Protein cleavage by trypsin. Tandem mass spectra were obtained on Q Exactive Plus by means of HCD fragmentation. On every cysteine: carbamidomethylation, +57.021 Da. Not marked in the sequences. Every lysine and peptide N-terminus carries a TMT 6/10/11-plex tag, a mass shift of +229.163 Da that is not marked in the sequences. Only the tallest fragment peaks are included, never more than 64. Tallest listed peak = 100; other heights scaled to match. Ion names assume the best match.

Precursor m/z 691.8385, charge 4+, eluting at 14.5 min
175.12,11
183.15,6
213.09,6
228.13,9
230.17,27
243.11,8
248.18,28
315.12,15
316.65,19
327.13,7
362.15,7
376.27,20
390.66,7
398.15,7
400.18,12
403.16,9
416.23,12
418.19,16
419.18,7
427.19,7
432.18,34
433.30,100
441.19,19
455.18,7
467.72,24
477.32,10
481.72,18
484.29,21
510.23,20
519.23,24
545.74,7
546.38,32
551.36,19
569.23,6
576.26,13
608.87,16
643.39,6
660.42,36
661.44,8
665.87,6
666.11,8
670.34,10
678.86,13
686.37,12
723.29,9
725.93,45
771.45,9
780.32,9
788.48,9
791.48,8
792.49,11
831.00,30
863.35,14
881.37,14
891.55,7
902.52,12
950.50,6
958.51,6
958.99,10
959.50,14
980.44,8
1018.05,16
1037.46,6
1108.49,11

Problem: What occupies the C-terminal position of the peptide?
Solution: K (lysine).

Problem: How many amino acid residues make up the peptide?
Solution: It has 22 residues.

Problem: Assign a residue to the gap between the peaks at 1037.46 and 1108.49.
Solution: That is a gap of 71.03, so it matches alanine (A) (residue mass 71.04).

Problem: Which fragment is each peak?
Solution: 228.13 (int(VGA)), 230.17 (cleaved tag), 327.13 (int(NPD)), 376.27 (y(1)), 416.23 (b(2)), 433.30 (y(2)), 455.18 (int(PDNQ)), 546.38 (y(3)), 569.23 (int(PDNQN)), 576.26 (b(3)), 660.42 (y(4)), 670.34 (y(10)-NH3++), 678.86 (y(10)++), 723.29 (b(4)), 771.45 (y(5)-NH3), 780.32 (b(5)), 788.48 (y(5)), 863.35 (b(6)-H2O), 881.37 (b(6)), 902.52 (y(6)), 980.44 (b(7)), 1037.46 (b(8)), 1108.49 (b(9))

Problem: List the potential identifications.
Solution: ADCM[+15.9949]GTVGAVSNPDNQNQNLGK (confidence 99%)

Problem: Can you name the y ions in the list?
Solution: y1, y2, y3, y4, y5, y6 and y10.

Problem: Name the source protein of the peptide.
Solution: Large ribosomal subunit protein uL2 (rplB, A0A222ETR6), residues 186 to 207.